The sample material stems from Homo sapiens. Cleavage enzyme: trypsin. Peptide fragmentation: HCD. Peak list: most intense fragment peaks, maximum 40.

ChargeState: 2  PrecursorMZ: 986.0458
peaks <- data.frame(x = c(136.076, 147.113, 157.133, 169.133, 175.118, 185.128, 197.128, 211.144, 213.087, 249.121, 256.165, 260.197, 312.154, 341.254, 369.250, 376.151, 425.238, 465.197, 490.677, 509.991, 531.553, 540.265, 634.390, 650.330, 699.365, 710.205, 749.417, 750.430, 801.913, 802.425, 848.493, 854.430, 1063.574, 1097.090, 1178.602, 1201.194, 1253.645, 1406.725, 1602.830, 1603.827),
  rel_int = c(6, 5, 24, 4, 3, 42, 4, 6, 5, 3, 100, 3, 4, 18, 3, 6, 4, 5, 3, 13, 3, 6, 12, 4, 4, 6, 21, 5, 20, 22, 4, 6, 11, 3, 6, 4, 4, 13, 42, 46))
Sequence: AIAIPVDLDSQVN[Deamidated]NLFLK, 0.95
Modified residues: deamidation on N13
Molecular formula: C90H147N21O28
Share of listed intensity explained: 79%
Cleavages seen: 11 of 17
Precursor neutral mass: 1970.077 Da
Marked peaks: {"y1": 147.11, "a2": 157.13, "internal-PV-CO": 169.13, "b2": 185.13, "internal-PV": 197.13, "internal-IP": 211.14, "b3": 256.17, "y2": 260.20, "internal-PVD": 312.15, "a4": 341.25, "b4": 369.25, "internal-IPVD": 425.24, "internal-PVDLD": 540.27, "y5": 634.39, "y6": 749.42, "y14 2+": 801.91, "y7": 848.49, "y9": 1063.57, "y10": 1178.60, "y12": 1406.73, "y14": 1602.83, "y14 iso1": 1603.83}